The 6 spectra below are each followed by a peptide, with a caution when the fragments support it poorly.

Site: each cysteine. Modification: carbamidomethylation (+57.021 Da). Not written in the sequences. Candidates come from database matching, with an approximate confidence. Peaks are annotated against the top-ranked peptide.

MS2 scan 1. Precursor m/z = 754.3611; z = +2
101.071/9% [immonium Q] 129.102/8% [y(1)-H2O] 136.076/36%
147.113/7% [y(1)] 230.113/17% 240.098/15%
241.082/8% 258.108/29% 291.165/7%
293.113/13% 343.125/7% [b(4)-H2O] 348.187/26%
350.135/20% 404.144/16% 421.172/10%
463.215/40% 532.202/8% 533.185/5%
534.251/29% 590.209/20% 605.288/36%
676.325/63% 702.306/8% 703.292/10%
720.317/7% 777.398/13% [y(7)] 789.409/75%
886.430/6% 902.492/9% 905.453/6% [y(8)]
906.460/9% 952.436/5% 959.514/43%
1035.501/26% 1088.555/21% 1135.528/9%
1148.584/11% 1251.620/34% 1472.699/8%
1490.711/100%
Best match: SN[+0.9840]GTLEQTTADLEK 55%
Observed mass: 1506.708 Da

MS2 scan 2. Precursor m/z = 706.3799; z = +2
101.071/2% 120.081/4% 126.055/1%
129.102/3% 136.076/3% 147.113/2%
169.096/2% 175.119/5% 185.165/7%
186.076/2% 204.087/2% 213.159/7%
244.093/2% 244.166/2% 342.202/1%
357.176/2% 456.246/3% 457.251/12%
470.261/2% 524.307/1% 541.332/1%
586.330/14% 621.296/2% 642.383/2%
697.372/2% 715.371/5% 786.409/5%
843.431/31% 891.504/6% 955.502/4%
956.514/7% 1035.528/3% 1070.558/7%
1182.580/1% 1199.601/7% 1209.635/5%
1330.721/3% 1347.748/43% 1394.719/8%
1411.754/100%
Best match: unknown
Observed mass: 1410.745 Da

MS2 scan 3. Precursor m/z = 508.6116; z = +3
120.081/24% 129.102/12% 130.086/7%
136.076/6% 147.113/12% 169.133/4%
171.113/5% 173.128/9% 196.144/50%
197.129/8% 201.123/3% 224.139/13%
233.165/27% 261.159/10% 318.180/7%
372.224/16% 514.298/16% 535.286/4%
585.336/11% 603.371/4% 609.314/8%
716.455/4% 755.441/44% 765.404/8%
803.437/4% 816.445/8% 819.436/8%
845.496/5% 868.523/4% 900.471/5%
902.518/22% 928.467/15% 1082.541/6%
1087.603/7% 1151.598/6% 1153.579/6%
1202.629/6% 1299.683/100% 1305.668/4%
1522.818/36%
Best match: unassigned
Observed mass: 1522.813 Da

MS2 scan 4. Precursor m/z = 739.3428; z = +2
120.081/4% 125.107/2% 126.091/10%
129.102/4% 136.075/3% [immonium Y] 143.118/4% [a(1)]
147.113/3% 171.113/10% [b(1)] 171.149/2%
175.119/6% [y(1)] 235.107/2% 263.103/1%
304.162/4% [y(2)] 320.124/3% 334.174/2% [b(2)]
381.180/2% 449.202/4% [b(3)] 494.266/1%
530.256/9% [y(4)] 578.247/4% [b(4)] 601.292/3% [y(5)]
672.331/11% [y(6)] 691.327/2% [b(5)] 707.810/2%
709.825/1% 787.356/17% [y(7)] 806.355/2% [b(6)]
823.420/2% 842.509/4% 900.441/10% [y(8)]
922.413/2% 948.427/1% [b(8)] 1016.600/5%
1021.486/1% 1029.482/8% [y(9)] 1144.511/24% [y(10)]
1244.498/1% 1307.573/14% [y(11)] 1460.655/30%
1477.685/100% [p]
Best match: [+42.0106]-KYDEIDAAPEER 90%
Error: -1.5 ppm | Explained intensity: 74% | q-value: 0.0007 | Observed mass: 1476.671 Da | Order taken from the database: P9-E10

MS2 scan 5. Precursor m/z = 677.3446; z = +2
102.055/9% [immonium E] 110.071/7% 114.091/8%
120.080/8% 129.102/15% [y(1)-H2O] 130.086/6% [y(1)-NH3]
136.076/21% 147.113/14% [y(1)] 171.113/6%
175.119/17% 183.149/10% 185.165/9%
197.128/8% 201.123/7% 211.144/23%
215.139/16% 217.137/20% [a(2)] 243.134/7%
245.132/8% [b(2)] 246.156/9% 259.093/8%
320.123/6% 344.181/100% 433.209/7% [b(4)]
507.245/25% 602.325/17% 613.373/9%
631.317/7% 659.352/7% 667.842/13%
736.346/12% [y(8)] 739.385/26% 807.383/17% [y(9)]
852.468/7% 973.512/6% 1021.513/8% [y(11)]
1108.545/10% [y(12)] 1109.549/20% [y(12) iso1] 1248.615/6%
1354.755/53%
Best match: MLSTLASSAEGASK via the M+1 peak 85%
Explained intensity: 25% | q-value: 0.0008 | Observed mass: 1352.675 Da (M+1 peak) | Order taken from the database: M1-L2, S7-S13

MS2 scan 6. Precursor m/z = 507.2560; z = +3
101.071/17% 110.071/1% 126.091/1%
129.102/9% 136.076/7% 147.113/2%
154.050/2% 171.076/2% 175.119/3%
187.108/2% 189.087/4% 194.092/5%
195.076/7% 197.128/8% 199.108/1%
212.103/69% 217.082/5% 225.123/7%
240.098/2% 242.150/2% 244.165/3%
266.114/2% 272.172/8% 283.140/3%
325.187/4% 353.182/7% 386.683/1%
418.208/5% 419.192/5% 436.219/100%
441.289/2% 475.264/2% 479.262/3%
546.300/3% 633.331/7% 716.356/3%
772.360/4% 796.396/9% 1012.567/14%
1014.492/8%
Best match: no reliable match
Observed mass: 1518.746 Da

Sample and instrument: The biological material was derived from Nicotiana benthamiana. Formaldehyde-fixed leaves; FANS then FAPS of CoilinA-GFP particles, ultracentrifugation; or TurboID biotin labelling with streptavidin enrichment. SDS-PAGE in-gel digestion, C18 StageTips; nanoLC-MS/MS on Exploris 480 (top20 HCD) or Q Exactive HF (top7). The proteins underwent trypsin digestion. Fragments with a clear isotope pattern were recalculated as singly charged ions.